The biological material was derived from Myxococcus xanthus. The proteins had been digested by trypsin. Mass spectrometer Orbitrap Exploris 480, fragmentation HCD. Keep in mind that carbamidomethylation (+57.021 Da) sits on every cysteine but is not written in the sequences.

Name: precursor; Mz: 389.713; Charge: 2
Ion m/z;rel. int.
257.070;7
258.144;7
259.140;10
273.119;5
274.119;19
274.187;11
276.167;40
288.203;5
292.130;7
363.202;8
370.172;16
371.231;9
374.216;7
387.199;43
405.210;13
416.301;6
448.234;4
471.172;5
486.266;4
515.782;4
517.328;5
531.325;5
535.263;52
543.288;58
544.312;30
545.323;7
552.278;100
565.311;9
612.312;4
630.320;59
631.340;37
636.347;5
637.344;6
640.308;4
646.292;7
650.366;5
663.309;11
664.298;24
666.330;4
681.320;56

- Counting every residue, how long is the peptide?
  Length: 7 residues.

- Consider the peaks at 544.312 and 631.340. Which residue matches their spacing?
  The two peaks differ by 87.028; this matches serine (S), residue mass 87.032.

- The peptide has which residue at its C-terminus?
  Arginine, R.

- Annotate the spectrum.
  387.199	b(4)-H2O+
631.340	y(6)+
544.312	y(5)+
274.119	b(3)-H2O+
405.210	b(4)+
258.144	internal SGL
292.130	b(3)+
374.216	y(3)+

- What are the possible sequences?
  FSGLAQR - 95%

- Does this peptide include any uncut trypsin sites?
  No missed cleavages.

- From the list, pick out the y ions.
  y3, y5 and y6.

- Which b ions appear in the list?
  b3 and b4.

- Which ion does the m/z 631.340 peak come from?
  Assignment for m/z 631.340: y(6)+, i.e. the last 6 residues (SGLAQR), charge 1+.